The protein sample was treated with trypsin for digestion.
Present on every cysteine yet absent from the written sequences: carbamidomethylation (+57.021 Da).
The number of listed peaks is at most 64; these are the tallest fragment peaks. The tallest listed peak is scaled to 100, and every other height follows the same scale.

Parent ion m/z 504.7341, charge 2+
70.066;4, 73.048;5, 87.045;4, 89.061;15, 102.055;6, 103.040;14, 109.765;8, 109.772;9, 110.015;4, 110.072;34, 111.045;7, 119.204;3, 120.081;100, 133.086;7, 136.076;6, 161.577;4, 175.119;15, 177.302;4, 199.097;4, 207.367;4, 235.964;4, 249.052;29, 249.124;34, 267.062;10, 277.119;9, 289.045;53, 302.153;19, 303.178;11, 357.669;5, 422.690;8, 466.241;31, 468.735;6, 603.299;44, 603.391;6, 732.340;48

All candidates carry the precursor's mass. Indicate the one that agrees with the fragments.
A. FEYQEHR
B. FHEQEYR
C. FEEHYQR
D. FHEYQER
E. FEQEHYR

C

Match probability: 98%
Fragment assignments: 120.08 Imm-F, 732.34 y5, 603.30 y4, 249.12 a2, 110.07 Imm-H, 466.24 y3, 302.15 y4^2, 175.12 y1, 303.18 y2, 277.12 b2, 102.06 Imm-E, 136.08 Imm-Y, 357.67 y5-H2O^2